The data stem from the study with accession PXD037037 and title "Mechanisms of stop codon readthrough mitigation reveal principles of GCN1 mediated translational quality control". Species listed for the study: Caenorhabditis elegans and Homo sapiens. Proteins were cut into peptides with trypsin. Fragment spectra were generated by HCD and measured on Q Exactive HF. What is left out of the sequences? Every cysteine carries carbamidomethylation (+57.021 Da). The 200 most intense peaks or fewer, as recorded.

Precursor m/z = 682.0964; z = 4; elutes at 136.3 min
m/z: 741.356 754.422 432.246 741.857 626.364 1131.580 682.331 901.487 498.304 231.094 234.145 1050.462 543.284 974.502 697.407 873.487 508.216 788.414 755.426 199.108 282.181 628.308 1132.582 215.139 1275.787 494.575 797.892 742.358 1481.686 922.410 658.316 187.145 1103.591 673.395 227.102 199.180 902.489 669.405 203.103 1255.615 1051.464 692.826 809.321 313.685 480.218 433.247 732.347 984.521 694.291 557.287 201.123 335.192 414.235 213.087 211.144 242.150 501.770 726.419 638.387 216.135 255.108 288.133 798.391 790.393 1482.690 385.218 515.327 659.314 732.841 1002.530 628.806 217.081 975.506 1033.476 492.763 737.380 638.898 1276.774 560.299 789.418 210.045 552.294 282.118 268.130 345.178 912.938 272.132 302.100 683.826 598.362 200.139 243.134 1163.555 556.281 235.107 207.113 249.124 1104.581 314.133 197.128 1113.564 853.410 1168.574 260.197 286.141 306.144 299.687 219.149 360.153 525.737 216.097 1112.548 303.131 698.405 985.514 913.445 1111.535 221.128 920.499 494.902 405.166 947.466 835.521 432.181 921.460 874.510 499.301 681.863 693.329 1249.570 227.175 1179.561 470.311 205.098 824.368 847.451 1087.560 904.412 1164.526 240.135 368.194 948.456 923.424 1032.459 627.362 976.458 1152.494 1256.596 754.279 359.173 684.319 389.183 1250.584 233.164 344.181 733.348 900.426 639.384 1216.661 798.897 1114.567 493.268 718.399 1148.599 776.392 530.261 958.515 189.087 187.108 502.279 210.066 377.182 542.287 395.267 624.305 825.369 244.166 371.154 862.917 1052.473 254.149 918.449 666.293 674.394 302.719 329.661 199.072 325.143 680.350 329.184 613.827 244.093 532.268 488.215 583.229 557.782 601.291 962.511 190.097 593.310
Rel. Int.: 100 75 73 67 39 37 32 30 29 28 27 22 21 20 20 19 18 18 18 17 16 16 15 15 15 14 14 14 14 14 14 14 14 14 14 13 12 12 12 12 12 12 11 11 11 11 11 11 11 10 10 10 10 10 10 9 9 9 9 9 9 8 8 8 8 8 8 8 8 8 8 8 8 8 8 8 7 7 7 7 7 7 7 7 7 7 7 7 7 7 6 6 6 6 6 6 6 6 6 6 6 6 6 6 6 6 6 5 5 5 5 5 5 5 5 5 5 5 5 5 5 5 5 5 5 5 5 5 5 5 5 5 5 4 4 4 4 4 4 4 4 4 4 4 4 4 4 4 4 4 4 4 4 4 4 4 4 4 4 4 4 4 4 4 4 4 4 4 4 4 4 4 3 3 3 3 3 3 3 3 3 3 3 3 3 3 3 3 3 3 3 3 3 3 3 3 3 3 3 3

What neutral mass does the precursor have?
2724.356 Da, found by subtracting 1.00728 from the m/z and multiplying the difference by 4.

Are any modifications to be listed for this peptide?
None to report.

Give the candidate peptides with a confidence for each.
#1 DRLLQAGFTELPESGHWDIQPTSK (very high)

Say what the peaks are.
234.145 = y2; 335.192 = y3; 432.246 = y4; 560.299 = y5; 673.395 = y6; 788.414 = y7; 974.502 = y8; 1111.535 = y9; 556.281 = y9++; 1168.574 = y10; 1255.615 = y11; 628.308 = y11++; 692.826 = y12++; 1481.686 = y13; 741.356 = y13++; 494.575 = y13+++; 797.892 = y14++; 532.268 = y14+++; 912.938 = y16++; 272.132 = b2; 385.218 = b3; 498.304 = b4; 626.364 = b5; 313.685 = b5++; 697.407 = b6; 754.422 = b7; 901.487 = b8; 1002.530 = b9; 501.770 = b9++; 1131.580 = b10; 216.135 = y2-H2O; 414.235 = y4-H2O; 542.287 = y5-H2O; 543.284 = y5-NH3; 683.826 = y12-H2O++; 732.347 = y13-H2O++; 853.410 = y15-H2O++; 904.412 = y16-NH3++; 255.108 = b2-NH3; 368.194 = b3-NH3; 737.380 = b7-NH3; 984.521 = b9-H2O; 492.763 = b9-H2O++; 1113.564 = b10-H2O; 557.287 = b10-H2O++; 557.782 = b10-NH3++; 613.827 = b11-H2O++; 470.311 = a4; 669.405 = a6; 1103.591 = a10; 189.087 = TS internal; 199.072 = ES-H2O internal; 199.108 = PT internal; 199.180 = LL-CO internal; 205.098 = GF internal; 211.144 = LP internal; 215.139 = EL-CO internal; 217.081 = ES internal; 221.128 = FT-CO internal; 227.102 = PE internal; 227.175 = LL internal; 242.150 = LQ internal; 243.134 = EL internal; 249.124 = FT internal; 268.130 = PTS-H2O internal; 282.118 = SGH internal; 286.141 = PTS internal; 288.133 = GFT-H2O internal; 306.144 = GFT internal; 314.133 = PES internal; 344.181 = TEL internal; 371.154 = PESG internal; 377.182 = AGFT internal; 508.216 = PESGH internal; 694.291 = PESGHW internal; 433.247 = y4 13C; 493.268 = b9-H2O++ 13C; 627.362 = b5 13C; 628.806 = y11++ 13C; 674.394 = y6 13C; 693.329 = y12++ 13C; 698.405 = b6 13C; 741.857 = y13++ 13C; 742.358 = y13++ 13C2; 755.426 = b7 13C; 789.418 = y7 13C; 798.391 = y14++ 13C; 798.897 = y14++ 13C2; 902.489 = b8 13C; 913.445 = y16++ 13C; 975.506 = y8 13C; 1114.567 = b10-H2O 13C; 1132.582 = b10 13C; 1482.690 = y13 13C

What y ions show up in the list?
y2, y3, y4, y5, y6, y7, y8, y9, y10, y11, y12, y13, y14 and y16.

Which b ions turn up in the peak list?
b2, b3, b4, b5, b6, b7, b8, b9 and b10.

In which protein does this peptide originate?
Aspartyl aminopeptidase (dnpp-1, Q19087, Caenorhabditis elegans), residues 38 to 61.

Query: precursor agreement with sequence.
Against the calculated m/z of 682.0950, the error is +2.1 ppm.